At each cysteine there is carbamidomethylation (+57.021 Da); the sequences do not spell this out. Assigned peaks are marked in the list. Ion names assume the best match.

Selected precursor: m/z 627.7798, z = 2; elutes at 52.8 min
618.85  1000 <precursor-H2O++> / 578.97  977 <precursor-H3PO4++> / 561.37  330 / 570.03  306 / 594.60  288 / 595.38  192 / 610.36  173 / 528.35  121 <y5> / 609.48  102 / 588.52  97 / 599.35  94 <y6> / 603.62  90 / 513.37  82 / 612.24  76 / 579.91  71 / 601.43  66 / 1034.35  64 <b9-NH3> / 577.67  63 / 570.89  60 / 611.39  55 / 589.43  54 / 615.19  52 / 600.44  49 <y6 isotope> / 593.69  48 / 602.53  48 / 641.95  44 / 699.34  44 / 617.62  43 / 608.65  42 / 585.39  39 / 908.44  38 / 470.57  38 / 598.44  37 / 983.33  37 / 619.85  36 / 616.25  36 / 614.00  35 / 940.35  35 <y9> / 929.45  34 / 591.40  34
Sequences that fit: {"QWSSS(+79.97)APNLGK": 0.35, "QWSS(+79.97)SAPNLGK": 0.30, "QWS(+79.97)SSAPNLGK": 0.25}
Positional isomers that this scan does not fully resolve.
Precursor neutral mass: 1253.545 Da

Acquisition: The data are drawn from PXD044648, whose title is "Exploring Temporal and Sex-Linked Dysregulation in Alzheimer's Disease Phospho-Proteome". The sample under study is from Mus musculus. The digestion used trypsin. Fragment spectra were generated by CID and measured on LTQ Orbitrap Elite. Fragment tolerance: 0.5 m/z.